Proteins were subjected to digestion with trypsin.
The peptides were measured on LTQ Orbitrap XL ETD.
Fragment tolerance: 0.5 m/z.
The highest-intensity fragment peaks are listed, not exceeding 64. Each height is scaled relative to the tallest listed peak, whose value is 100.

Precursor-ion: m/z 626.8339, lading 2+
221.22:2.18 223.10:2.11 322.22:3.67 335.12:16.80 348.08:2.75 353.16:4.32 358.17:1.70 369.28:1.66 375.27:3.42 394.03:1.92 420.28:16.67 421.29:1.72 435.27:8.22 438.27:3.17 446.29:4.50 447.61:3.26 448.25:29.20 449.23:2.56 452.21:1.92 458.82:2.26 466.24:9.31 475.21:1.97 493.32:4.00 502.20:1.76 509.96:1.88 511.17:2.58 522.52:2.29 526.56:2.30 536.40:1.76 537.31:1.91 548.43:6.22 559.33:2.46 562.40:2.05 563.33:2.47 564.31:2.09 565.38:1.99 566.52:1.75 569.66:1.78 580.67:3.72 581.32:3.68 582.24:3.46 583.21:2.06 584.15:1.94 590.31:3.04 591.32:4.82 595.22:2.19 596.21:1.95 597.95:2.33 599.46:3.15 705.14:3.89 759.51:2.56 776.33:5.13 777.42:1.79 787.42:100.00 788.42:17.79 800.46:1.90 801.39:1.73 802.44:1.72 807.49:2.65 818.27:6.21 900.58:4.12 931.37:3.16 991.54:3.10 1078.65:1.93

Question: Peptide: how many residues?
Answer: It has 12 residues.

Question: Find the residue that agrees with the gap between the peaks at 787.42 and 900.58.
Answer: The gap comes to 113.16. The residue that fits is leucine or isoleucine (L/I), residue mass 113.08.

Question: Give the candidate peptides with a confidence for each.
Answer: (-17.03)-QPGSIPMLALDK
Confidence: very high

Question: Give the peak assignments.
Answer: 335.12 is b4-18; 353.16 is b4; 375.27 is y3; 438.27 is a5; 446.29 is y4; 448.25 is b5-18; 466.24 is b5; 559.33 is y5; 563.33 is b6; 787.42 is y7; 788.42 is y7 M+1; 807.49 is b8; 900.58 is y8; 991.54 is b10

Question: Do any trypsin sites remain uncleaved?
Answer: It has none.